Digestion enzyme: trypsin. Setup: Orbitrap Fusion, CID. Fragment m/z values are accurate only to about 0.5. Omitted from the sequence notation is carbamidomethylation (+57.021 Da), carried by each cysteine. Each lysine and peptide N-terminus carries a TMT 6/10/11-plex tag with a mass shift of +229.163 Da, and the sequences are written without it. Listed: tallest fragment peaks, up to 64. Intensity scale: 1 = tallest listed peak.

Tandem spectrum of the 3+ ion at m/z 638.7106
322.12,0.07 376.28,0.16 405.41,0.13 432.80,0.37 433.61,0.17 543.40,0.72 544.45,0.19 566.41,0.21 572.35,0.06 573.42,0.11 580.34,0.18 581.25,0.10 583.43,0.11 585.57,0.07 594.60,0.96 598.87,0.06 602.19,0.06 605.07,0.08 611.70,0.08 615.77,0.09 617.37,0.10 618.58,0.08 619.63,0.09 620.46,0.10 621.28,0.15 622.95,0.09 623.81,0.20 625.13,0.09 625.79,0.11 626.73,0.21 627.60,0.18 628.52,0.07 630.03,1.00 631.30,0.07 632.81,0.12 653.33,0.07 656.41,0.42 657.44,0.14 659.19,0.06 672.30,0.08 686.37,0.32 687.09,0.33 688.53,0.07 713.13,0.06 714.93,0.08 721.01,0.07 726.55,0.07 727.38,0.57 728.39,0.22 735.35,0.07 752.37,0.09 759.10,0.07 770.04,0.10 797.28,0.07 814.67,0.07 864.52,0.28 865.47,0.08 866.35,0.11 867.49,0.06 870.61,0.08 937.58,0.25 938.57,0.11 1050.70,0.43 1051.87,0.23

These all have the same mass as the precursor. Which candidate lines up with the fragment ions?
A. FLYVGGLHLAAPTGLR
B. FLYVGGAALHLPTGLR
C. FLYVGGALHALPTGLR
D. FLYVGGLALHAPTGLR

The answer is C.

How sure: 99%
Fragment annotation: 630.03 [b10++], 594.60 [b9++], 543.40 [y5], 727.38 [y7], 1050.70 [b8], 656.41 [y6], 432.80 [y8++], 686.37 [b11++], 864.52 [y8], 937.58 [b7], 1051.87 [b8 isotope], 728.39 [y7 isotope], 544.45 [y5 isotope], 657.44 [y6 isotope], 632.81 [p-H2O+++], 938.57 [b7 isotope], 752.37 [b4], 865.47 [y8 isotope], 870.61 [b15++], 631.30 [y13++], 653.33 [b3], 713.13 [y14++]